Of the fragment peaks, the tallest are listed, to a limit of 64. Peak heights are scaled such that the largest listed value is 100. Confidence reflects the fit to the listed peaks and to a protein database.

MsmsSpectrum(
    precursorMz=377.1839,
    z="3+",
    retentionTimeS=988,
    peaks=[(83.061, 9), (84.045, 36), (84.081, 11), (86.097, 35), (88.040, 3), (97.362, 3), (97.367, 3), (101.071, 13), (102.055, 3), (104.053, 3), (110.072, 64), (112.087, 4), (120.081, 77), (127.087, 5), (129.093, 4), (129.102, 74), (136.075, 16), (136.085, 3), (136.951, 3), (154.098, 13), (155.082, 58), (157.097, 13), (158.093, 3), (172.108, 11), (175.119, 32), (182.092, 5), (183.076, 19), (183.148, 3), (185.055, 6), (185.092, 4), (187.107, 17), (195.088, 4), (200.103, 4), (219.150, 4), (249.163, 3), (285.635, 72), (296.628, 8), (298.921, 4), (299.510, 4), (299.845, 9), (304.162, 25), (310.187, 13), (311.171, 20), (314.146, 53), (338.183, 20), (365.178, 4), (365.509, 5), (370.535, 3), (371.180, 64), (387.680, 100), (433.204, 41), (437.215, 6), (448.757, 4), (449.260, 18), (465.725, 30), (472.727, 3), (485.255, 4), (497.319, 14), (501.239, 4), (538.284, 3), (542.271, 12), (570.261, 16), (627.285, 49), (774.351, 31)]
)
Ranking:
1) QAGVFGHEER, probability 99%
Modifications: none
Elemental formula: C48H72N16O16
Mass error: -1.2 ppm
Explained intensity: 73%
Organism: Paracoccus denitrificans
Measured neutral mass: 1128.530 Da
Marked peaks: 84.045: E-H2O immonium, 101.071: a1, 102.055: E immonium, 110.072: H immonium, 112.087: R-NH3 immonium, 120.081: F immonium, 129.102: int. GV-CO, 157.097: int. GV, 158.093: y1-NH3, 172.108: a2, 175.119: y1, 182.092: b2-H2O, 183.076: b2-NH3, 195.088: int. GH, 200.103: b2, 285.635: y4 2+, 304.162: y2, 314.146: y5 2+, 338.183: b4-H2O, 371.180: prec-H2O 3+, 387.680: y6 2+, 433.204: y3, 437.215: y7 2+, 465.725: y8 2+, 485.255: b5-H2O, 501.239: y9 2+, 542.271: b6-H2O, 570.261: y4, 627.285: y5, 774.351: y6

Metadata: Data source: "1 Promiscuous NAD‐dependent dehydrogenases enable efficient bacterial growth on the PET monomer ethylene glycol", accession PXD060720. Origin (species): Paracoccus denitrificans SD1. The sample: material: cells. Digested with trypsin. The instrument in this experiment was Orbitrap Exploris 480; ions were fragmented by HCD.